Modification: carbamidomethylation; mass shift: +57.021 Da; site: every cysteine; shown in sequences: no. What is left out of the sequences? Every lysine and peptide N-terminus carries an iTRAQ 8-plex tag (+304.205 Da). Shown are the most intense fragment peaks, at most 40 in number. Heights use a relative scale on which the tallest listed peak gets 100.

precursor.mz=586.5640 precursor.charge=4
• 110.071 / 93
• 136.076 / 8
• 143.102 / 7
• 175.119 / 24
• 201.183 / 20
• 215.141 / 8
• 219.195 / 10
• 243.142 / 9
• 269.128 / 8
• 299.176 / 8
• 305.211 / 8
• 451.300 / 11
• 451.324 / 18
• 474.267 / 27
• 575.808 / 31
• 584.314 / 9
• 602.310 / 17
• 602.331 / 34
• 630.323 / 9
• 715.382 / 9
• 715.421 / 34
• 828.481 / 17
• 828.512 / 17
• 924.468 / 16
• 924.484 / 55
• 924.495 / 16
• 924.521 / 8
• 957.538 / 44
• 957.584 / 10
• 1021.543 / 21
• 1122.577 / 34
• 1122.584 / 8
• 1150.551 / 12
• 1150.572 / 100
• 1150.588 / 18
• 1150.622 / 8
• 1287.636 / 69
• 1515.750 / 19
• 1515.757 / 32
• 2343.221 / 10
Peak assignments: {"immonium H": 110.071, "immonium Y": 136.076, "y1": 175.119, "tag ion": 305.211, "y4": 474.267, "y5-H2O": 584.314, "y5": 602.331, "y6": 715.421, "y7": 828.481, "b5": 924.484, "y8": 957.538, "b6": 1021.543, "a7": 1122.584, "b7": 1150.572, "b8": 1287.636, "b10": 1515.750}
Leading candidate: YRGENPEHVEIIQGIER, almost certain, 99%
Modified residues: only the fixed ones
Elemental formula: C95[13C]7H163N30[15N]O32
Mass error: -0.7 ppm
Intensity explained: 62%
Neutral mass: 2342.227 Da

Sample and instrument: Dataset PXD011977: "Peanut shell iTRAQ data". Taxon: Arachis hypogaea. Experimental condition: run type: fraction series; material: shell; extract: high-pH reversed-phase peptide fraction; itraq channels: mixed treatment conditions. Protein digestion was performed with trypsin. The measurements were made on TripleTOF 5600.